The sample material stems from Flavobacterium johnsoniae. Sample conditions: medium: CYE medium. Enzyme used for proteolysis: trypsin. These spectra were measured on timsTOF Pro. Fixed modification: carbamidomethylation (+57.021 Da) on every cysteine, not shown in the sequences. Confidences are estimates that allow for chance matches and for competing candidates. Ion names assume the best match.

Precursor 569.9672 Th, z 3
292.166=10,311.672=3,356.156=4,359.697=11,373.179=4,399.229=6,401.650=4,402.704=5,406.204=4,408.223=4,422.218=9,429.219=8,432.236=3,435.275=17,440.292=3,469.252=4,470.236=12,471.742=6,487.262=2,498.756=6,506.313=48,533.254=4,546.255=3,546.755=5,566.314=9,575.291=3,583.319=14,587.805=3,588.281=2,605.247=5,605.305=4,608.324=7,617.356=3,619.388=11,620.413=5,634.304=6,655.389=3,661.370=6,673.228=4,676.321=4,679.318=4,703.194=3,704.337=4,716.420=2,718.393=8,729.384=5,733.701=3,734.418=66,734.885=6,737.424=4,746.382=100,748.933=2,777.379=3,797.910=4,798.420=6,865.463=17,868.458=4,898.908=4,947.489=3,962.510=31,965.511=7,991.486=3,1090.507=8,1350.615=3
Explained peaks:
- 435.28: y3
- 506.31: y4
- 619.39: y5
- 734.42: y6
- 865.46: y7
- 962.51: y8
- 797.91: y13 2+
- 583.32: b5
- 292.17: b5 2+
- 746.38: b6
- 422.22: b7 2+
- 716.42: y6-H2O
- 718.39: a6
- 373.18: internal SRE
- 470.24: internal SREP
Possible sequences: {"LSREPYPMDLAFLR": "99%"}
PTMs: none
Monoisotopic mass: 1706.8814 Da
Precursor error: -1.0 ppm
Explained intensity: 62%
Cleavages seen: 8 of 13
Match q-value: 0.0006
Residues the ladder does not order: S2-P5, F12-R14